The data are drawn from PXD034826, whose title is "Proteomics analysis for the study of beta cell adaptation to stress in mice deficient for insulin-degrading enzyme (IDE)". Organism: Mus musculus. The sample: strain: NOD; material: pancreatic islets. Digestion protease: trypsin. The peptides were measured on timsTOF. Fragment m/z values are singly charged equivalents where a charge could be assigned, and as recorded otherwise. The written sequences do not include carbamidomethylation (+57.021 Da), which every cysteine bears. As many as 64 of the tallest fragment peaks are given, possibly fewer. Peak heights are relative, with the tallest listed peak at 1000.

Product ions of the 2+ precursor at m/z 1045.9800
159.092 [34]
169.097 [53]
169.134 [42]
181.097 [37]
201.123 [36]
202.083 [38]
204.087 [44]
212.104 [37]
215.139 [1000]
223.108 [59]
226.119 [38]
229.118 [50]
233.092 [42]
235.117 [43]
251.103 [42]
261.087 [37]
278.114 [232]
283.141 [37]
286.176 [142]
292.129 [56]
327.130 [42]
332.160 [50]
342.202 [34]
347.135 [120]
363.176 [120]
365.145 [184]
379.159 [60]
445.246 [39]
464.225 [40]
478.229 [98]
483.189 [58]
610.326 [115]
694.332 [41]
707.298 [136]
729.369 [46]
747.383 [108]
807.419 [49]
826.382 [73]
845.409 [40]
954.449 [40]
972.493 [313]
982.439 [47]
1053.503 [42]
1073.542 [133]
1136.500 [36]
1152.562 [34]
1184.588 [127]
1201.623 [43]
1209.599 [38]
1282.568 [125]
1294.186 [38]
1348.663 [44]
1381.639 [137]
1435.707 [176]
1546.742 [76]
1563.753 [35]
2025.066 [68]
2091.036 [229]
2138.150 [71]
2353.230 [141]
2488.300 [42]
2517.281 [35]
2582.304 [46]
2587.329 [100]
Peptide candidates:
1. YNSYQSFQTPQHPSFLF	0.99
Elemental formula: C99H131N23O28
Monoisotopic mass: 2089.9534 Da
Matched intensity: 39%
From protein: Galectin-3-binding protein (Lgals3bp, Q07797)
Position in protein: 447-463
Order not shown by the fragments: Y1-N2, P10-Q11, P13-F17
Fragment annotation:
159.092 [34] <unknown>
169.097 [53] <unknown>
169.134 [42] <unknown>
181.097 [37] <unknown>
201.123 [36] <unknown>
202.083 [38] <unknown>
204.087 [44] <unknown>
212.104 [37] <unknown>
215.139 [1000] <unknown>
223.108 [59] <unknown>
226.119 [38] <unknown>
229.118 [50] <unknown>
233.092 [42] <unknown>
235.117 [43] <unknown>
251.103 [42] <unknown>
261.087 [37] <b2-NH3>
278.114 [232] <b2>
283.141 [37] <unknown>
286.176 [142] <unknown>
292.129 [56] <unknown>
327.130 [42] <unknown>
332.160 [50] <int(PSF)>
342.202 [34] <unknown>
347.135 [120] <b3-H2O>
363.176 [120] <int(PQH)>
365.145 [184] <b3>
379.159 [60] <int(SYQ)>
445.246 [39] <int(PSFL)>
464.225 [40] <int(TPQH)>
478.229 [98] <y8-NH3(2+)>
483.189 [58] <unknown>
610.326 [115] <y5>
694.332 [41] <int(PQHPSF)>
707.298 [136] <unknown>
729.369 [46] <y6-H2O>
747.383 [108] <y6>
807.419 [49] <unknown>
826.382 [73] <unknown>
845.409 [40] <unknown>
954.449 [40] <b16-H2O(2+)>
972.493 [313] <y8>
982.439 [47] <unknown>
1053.503 [42] <unknown>
1073.542 [133] <y9>
1136.500 [36] <unknown>
1152.562 [34] <unknown>
1184.588 [127] <y10-NH3>
1201.623 [43] <y10>
1209.599 [38] <unknown>
1282.568 [125] <unknown>
1294.186 [38] <unknown>
1348.663 [44] <y11>
1381.639 [137] <unknown>
1435.707 [176] <y12>
1546.742 [76] <y13-NH3>
1563.753 [35] <y13>
2025.066 [68] <unknown>
2091.036 [229] <unknown>
2138.150 [71] <unknown>
2353.230 [141] <unknown>
2488.300 [42] <unknown>
2517.281 [35] <unknown>
2582.304 [46] <unknown>
2587.329 [100] <unknown>